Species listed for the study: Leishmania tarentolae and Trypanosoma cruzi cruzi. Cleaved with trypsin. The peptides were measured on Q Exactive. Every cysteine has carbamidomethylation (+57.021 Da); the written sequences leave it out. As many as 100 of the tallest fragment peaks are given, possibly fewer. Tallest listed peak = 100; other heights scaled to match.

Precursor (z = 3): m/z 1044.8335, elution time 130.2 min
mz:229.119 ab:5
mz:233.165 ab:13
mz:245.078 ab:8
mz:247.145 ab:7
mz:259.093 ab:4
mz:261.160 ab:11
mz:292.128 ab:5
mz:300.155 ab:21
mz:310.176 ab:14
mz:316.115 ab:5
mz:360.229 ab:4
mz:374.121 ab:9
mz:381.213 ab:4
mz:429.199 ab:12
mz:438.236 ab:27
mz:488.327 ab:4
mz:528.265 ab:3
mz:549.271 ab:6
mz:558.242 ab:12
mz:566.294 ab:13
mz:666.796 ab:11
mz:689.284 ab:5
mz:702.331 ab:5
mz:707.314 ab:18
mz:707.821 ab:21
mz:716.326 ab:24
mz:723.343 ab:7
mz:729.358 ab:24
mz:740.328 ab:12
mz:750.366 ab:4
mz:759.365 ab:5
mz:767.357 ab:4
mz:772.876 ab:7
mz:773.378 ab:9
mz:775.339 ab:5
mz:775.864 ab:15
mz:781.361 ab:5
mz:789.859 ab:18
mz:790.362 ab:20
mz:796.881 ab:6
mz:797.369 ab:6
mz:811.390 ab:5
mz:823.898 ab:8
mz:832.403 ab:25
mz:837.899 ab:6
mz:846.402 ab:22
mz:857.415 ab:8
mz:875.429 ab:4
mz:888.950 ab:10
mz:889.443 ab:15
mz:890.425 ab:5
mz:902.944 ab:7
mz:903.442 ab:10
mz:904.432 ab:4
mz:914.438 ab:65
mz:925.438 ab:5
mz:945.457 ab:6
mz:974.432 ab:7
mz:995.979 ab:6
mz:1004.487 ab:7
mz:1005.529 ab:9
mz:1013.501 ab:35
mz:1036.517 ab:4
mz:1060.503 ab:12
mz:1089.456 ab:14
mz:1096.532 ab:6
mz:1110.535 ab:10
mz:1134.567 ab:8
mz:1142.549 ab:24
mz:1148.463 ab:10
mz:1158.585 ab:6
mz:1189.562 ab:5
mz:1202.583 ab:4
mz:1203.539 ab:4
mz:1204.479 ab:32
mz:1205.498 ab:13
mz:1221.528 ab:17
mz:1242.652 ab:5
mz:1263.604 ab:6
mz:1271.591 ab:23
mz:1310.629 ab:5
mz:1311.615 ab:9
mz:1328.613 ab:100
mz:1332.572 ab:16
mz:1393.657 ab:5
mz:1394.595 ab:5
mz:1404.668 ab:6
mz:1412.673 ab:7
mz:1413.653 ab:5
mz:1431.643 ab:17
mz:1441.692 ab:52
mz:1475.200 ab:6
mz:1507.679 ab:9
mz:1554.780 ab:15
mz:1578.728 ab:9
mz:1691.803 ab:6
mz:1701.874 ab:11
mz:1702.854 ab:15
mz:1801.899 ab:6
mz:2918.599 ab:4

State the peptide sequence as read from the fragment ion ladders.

Converting the precursor at m/z 1044.8335 (3+) to neutral mass gives 3131.479 Da.

y ladder, starting at 19.018 for water plus a proton, read from the C-terminus:
y2 310.176: +291.158 = a gap that may be K + Y (this step gives no order)
y3 381.213: +71.037 = A
y4 438.236: +57.023 = G
y5 566.294: +128.058 = Q
y6 729.358: +163.064 = Y
y7 857.415: +128.057 = Q
y8 914.438: +57.023 = G
y9 1013.501: +99.063 = V
y10 1142.549: +129.048 = E
y11 1271.591: +129.042 = E
y12 1328.613: +57.022 = G
y13 1441.692: +113.079 = L/I
y14 1554.780: +113.088 = L/I
Subtracting the last y ion from MH+: 1577.71 = residues left unassigned

b ladder, read from the N-terminal end, beginning with a proton (1.007):
b(n) 300.155: +299.148 = a gap that may be L/I + W (this step gives no order)
b(n) 429.199: +129.044 = E
b(n) 558.242: +129.043 = E
b(n) 689.284: +131.042 = M
b(n) 974.432: +285.148 = a gap that may be E + R, or V + W (this step gives no order)
b(n) 1089.456: +115.024 = D
b(n) 1204.479: +115.023 = tentatively D
b(n) 1332.572: +128.093 = K
b(n) 1431.643: +99.071 = V
b(n) 1578.728: +147.085 = F
b(n) 1691.803: +113.075 = L/I

That gives [299.148 Da]EEM[285.148 Da]D[115.023 Da]KVFLLGEEVGQYQGA[291.158 Da]; these steps do not settle the rest. Read L as L or I.

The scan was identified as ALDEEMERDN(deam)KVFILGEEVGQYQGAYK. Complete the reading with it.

299.148 Da is ALD, whose residues add up to 299.148.
285.148 Da is ER, whose residues add up to 285.144.
115.023 Da is N(deam), whose residues add up to 115.027.
291.158 Da is YK, whose residues add up to 291.158.
Whole peptide: calculated 3131.476 Da, measured 3131.479.

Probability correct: 0.99
Peak assignments: 229.119 int. LD, 233.165 int. FI-CO, 245.078 int. DE, 247.145 int. VF, 259.093 int. EE, 261.160 int. FI, 292.128 int. QY, 300.155 b_3, 310.176 y_2, 316.115 int. GEE, 360.229 int. VFI, 374.121 int. DEE, 381.213 y_3, 429.199 b_4, 438.236 y_4, 488.327 int. KVFI, 549.271 y_5-NH3, 558.242 b_5, 566.294 y_5, 666.796 b_11(2+), 689.284 b_6, 707.314 b_12-H2O(2+), 707.821 b_12-NH3(2+), 716.326 b_12(2+), 729.358 y_6, 789.859 b_13(2+), 790.362 b_13(2+) isotope, 837.899 b_14-NH3(2+), 846.402 b_14(2+), 857.415 y_7, 902.944 b_15(2+), 903.442 b_15(2+) isotope, 914.438 y_8, 974.432 b_8, 995.979 b_17(2+), 1013.501 y_9, 1060.503 b_18(2+), 1089.456 b_9, 1142.549 y_10, 1202.583 b_21(2+), 1204.479 b_10, 1271.591 y_11, 1328.613 y_12, 1332.572 b_11, 1431.643 b_12, 1441.692 y_13, 1554.780 y_14, 1578.728 b_13, 1691.803 b_14